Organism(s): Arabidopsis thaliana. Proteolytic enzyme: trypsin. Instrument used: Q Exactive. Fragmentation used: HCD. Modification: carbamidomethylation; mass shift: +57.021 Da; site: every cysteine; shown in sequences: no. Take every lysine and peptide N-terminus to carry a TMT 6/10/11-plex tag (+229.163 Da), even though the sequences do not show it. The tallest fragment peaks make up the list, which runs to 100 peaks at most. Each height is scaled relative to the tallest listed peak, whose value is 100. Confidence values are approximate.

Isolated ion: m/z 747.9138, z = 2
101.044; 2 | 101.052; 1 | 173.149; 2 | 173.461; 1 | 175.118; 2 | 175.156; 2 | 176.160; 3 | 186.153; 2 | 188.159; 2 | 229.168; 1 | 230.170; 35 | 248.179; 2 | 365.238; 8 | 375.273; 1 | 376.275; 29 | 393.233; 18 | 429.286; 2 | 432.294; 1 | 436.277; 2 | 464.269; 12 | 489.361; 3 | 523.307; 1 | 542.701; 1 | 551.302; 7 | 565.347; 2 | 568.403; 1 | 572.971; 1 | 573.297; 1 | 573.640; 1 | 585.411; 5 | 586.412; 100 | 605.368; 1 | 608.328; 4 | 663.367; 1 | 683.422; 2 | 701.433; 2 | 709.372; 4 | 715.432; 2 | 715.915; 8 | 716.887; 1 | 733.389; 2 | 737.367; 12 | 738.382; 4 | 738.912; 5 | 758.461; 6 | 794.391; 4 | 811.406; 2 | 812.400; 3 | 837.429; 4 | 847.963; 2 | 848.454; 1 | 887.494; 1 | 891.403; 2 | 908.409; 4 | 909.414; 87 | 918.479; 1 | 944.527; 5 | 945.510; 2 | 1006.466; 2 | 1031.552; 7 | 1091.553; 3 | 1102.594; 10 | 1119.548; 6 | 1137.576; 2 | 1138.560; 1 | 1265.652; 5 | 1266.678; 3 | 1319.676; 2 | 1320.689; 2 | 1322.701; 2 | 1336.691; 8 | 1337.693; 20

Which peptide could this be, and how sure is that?
1. YASGEGDPIK, 99%

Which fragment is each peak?
230.170 = whole tag, 365.238 = a1, 376.275 = y1, 393.233 = b1, 436.277 = a2, 464.269 = b2, 489.361 = y2, 523.307 = a3, 551.302 = b3, 568.403 = y3-H2O, 586.412 = y3, 608.328 = b4, 683.422 = y4-H2O, 701.433 = y4, 709.372 = a5, 737.367 = b5, 738.912 = prec-H2O++, 758.461 = y5, 794.391 = b6, 887.494 = y6, 891.403 = b7-H2O, 909.414 = b7, 944.527 = y7, 1006.466 = b8, 1031.552 = y8, 1091.553 = a9, 1102.594 = y9, 1119.548 = b9

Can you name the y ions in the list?
y1, y2, y3, y4, y5, y6, y7, y8 and y9.

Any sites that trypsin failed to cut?
No, none.

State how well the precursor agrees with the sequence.
Theoretical m/z 747.9139; mass error -0.1 ppm.

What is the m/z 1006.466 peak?
At m/z 1006.466: b8, corresponding to the first 8 residues (YASGEGDP), charge 1+.